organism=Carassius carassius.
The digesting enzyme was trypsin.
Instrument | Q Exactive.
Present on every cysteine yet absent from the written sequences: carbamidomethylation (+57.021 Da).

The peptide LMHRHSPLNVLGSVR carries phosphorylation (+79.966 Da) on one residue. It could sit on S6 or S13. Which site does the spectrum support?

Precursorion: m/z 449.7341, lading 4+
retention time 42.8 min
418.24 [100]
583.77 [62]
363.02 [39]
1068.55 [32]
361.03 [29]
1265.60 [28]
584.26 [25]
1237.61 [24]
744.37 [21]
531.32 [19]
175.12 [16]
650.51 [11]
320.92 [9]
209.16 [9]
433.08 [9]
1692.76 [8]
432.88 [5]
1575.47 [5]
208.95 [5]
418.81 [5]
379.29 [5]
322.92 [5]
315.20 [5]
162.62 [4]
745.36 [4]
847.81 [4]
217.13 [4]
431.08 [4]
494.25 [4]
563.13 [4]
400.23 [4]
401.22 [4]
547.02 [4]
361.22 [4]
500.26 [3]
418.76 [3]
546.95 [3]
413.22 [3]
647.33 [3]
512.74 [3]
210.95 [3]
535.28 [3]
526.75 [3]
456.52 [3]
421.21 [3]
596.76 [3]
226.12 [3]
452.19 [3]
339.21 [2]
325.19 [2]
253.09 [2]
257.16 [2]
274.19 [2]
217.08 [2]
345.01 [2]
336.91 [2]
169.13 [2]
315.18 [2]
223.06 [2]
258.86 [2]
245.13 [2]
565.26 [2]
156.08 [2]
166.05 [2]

LMHRHS[Phospho]PLNVLGSVR, modified at S6. ion(s): y4 at 418.24, b9(2+) at 583.77 and b10 at 1265.60 | fits: S6 | does not fit: S13.

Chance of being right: 0.99
Labelled peaks: {"175.12": "y1", "274.19": "y2", "361.22": "y3", "418.24": "y4", "531.32": "y5", "245.13": "b2", "526.75": "b8(2+)", "583.77": "b9(2+)", "1265.60": "b10", "257.16": "y2-NH3", "400.23": "y4-H2O", "744.37": "b6-H3PO4", "421.21": "b7-H3PO4(2+)", "1068.55": "b9-H3PO4", "217.13": "a2", "1237.61": "a10", "325.19": "int PLN"}